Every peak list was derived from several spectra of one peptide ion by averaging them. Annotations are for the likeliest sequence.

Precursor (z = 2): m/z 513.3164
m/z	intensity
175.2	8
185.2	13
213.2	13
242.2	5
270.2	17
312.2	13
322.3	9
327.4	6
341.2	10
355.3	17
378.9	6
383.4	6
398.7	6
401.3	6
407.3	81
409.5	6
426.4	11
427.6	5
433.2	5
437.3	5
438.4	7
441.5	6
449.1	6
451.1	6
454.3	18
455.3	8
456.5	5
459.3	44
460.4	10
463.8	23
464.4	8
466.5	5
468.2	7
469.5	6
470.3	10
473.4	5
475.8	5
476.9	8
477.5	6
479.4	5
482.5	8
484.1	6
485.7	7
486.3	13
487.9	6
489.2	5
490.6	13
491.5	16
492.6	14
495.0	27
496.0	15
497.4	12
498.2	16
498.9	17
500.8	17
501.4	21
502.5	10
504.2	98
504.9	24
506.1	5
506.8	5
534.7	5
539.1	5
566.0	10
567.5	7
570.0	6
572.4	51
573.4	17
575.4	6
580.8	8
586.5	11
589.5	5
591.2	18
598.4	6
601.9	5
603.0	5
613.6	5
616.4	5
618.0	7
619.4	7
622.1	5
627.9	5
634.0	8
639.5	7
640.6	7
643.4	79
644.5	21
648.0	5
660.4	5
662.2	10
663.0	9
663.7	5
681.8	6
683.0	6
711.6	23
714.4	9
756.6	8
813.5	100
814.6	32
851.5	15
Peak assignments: [(175.2, "y1"), (185.2, "a2"), (213.2, "b2"), (242.2, "a3"), (270.2, "b3"), (312.2, "y2"), (322.3, "y5 2+"), (355.3, "a4"), (383.4, "b4"), (407.3, "y7 2+"), (454.3, "b5"), (459.3, "y3"), (460.4, "y3 M+1"), (463.8, "y8 2+"), (504.2, "parent-H2O 2+"), (567.5, "b6"), (572.4, "y4"), (573.4, "y4 M+1"), (643.4, "y5"), (644.5, "y5 M+1"), (714.4, "b7"), (756.6, "y6"), (813.5, "y7"), (814.6, "y7 M+1"), (851.5, "b8")]
Rank 1: VIGLAIFHR
Reliability: 0.99
Competing matches: -
Modified residues: none | Molecular formula: C49H80N14O10 | Calculated monoisotopic mass: 1024.6182 Da | Bonds covered: 8 of 8 | Stretches of unproven order: none

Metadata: The sample was prepared from Schizosaccharomyces pombe. The experiment used CID for fragmentation. Fragment m/z values are accurate only to about 0.5.